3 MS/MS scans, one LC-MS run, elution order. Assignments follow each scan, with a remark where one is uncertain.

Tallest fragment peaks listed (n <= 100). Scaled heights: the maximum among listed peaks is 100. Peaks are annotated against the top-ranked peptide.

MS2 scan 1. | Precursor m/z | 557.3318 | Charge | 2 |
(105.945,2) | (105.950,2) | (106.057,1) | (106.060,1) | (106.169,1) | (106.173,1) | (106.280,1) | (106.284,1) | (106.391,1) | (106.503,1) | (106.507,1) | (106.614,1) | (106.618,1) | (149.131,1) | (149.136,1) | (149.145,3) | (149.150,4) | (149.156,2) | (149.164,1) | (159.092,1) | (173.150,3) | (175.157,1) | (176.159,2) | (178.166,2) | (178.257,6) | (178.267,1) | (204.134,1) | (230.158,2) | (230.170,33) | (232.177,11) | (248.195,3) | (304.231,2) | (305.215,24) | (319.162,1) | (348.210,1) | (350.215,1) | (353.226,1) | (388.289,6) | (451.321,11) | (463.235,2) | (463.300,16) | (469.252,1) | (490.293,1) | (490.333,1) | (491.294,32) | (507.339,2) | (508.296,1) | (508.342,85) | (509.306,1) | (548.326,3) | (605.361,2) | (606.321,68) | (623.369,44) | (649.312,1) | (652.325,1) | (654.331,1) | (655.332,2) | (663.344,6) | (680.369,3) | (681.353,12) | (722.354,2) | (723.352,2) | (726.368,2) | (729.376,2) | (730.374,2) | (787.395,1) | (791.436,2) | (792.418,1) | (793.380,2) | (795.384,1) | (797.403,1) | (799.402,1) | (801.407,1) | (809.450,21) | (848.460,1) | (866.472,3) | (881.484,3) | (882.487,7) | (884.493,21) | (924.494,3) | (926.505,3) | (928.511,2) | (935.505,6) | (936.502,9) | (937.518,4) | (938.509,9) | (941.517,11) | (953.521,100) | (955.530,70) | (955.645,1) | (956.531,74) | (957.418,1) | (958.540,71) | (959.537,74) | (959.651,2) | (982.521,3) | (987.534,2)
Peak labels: none
Peptide call: no confident match
Precursor neutral mass: 1112.649 Da

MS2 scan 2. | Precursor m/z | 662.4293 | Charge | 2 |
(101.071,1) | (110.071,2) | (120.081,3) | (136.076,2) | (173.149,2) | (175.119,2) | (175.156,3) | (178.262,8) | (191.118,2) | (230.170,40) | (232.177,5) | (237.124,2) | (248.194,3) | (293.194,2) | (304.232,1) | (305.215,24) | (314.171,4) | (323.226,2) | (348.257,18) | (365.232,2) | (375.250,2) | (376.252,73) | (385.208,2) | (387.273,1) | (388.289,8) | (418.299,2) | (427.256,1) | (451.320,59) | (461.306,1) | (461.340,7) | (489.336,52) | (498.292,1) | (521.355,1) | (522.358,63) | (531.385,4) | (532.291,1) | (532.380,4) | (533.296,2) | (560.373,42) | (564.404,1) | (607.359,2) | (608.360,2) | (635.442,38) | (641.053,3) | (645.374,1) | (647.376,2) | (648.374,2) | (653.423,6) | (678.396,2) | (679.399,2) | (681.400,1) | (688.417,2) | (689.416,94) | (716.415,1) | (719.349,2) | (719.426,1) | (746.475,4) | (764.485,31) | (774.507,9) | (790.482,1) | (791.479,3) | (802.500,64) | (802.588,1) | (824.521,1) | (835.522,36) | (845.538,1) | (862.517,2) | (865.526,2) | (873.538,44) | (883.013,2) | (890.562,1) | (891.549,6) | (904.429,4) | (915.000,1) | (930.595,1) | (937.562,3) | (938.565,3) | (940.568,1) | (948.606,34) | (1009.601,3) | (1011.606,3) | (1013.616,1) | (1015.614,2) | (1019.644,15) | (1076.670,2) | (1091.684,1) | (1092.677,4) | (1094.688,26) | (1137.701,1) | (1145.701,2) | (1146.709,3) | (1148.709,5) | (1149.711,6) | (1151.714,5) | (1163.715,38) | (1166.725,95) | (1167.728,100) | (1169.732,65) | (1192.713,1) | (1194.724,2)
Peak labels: 451.320 is y1+ | 522.358 is y2+ | 635.442 is y3+ | 764.485 is y4+ | 835.522 is y5+ | 948.606 is y6+ | 376.252 is b1+ | 489.336 is b2+ | 560.373 is b3+ | 689.416 is b4+ | 802.500 is b5+ | 873.538 is b6+ | 746.475 is y4-H2O+ | 930.595 is y6-H2O+ | 348.257 is a1+ | 461.340 is a2+ | 532.380 is a3+ | 774.507 is a5+ | 845.538 is a6+ | 653.423 is parent-H2O++ | 314.171 is int. LAE | 385.208 is int. AEIA | 427.256 is int. LAEI | 305.215 is tag ion
Peptide call: (+304.21)-ALAEIAK(+304.21), probability 85%
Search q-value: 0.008
Taxon: Mus musculus
Precursor neutral mass: 1322.844 Da

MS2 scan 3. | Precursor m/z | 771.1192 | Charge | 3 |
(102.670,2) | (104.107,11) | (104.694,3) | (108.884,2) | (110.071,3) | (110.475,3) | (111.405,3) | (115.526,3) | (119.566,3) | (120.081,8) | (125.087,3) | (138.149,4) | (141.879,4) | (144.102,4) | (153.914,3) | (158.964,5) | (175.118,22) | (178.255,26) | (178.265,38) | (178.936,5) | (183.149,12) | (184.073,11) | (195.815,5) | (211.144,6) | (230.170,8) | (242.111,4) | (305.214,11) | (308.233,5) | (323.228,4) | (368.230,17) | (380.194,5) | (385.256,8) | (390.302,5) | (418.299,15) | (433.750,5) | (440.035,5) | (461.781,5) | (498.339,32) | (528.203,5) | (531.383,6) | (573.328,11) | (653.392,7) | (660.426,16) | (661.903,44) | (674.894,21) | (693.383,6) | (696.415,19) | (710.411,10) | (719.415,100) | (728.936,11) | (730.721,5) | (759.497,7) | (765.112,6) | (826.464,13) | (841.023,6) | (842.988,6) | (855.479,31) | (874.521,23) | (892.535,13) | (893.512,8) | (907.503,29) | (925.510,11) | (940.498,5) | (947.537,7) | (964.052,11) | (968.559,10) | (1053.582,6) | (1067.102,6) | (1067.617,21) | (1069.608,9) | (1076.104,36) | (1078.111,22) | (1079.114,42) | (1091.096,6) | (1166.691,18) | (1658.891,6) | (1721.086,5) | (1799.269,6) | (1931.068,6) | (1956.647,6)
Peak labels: none
Peptide call: unknown
Precursor neutral mass: 2310.336 Da

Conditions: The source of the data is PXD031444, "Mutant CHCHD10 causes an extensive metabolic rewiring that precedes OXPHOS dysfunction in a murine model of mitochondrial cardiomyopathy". Sample: Mus musculus. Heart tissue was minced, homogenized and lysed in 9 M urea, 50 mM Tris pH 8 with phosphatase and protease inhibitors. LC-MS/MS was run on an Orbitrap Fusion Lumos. Experimental condition: material: heart. enzyme=trypsin. Fragmentation: HCD; instrument: Orbitrap Fusion Lumos.